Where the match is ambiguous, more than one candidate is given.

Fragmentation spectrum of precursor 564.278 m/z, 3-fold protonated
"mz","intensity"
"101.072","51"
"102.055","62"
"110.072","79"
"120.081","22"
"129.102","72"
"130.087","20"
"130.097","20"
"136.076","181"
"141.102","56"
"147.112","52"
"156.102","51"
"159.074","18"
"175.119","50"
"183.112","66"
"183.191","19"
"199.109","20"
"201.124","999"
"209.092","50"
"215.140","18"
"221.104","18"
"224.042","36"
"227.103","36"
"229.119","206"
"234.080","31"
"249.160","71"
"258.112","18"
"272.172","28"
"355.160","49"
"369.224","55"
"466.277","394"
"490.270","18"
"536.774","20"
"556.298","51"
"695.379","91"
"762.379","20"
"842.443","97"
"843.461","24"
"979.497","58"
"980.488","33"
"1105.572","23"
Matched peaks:
Imm-Q: 101.072
Imm-E: 102.055
Imm-H: 110.072
Imm-F: 120.081
y1: 175.119
int. EP-CO: 199.109
a2: 201.124
int. EP-H2O: 209.092
int. EP: 227.103
b2: 229.119
y2: 272.172
int. PEQ: 355.160
y3: 369.224
y4: 466.277
y6: 695.379
y7: 842.443
y8: 979.497
Candidate: DIEPEQHFTQPPPR (99%)
Elemental formula: C75H111N21O24
Calculated monoisotopic mass: 1689.8111 Da
Explained intensity: 71%
Bonds covered: 8 of 13
Stretches of unproven order: D1-I2, E3-Q6, T9-Q10

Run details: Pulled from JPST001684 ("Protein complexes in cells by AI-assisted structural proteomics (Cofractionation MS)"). The sample comes from Bacillus subtilis subsp. subtilis str. 168. Sample conditions: strain: 168. Digestion was done with trypsin. Measured on Q Exactive.